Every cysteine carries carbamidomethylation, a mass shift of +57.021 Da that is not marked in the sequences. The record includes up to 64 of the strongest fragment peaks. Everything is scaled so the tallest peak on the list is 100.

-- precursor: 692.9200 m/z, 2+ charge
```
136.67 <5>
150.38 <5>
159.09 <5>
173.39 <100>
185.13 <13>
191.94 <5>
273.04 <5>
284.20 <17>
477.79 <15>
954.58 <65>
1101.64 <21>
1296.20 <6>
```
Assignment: IAVFPGAALTVGIR (confidence 60%)
Fragment ions: b2 at 185.13, b3 at 284.20, y10++ at 477.79, y10 at 954.58, y11 at 1101.64

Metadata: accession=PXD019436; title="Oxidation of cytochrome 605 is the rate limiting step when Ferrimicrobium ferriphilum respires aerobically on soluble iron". This sample is of Ferrimicrobium acidiphilum DSM 19497 origin. Experimental condition: run type: fraction series; strain: DSM 19497; material: cells; fraction: basic reverse phase fraction 07. Digestion: trypsin. MS2 spectra: HCD, acquired on Orbitrap Fusion.